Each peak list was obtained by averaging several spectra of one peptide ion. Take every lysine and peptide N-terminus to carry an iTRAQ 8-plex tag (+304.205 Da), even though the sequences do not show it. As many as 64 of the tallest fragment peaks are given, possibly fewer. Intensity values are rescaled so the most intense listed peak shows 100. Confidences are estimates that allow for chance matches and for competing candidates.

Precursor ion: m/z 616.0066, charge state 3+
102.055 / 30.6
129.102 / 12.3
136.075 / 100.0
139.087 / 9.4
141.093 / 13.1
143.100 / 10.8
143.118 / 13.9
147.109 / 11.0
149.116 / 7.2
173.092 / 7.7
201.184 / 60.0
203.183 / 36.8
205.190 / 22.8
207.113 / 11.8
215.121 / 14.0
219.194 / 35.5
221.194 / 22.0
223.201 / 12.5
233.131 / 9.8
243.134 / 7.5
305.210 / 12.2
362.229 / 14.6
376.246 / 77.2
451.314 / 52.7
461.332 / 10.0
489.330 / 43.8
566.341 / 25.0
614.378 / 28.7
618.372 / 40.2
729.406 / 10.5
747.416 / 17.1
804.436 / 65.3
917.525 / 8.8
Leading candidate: ALEEGIEAYDK [0.99]
Modifications: only the fixed ones
Formula: C68[13C]14H132N18[15N]2O27
Calculated monoisotopic mass: 1844.9981 Da
Residues whose order the peaks leave open: E7-A8
Assigned peaks: 102.06: E immonium; 136.08: Y immonium; 243.13: int(LE); 305.21: whole tag; 376.25: b1; 451.31: y1; 461.33: a2; 489.33: b2; 566.34: y2; 618.37: b3; 729.41: y3; 747.42: b4; 804.44: b5; 917.53: b6

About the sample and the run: Sample origin: Arabidopsis thaliana. Fragmentation method: HCD.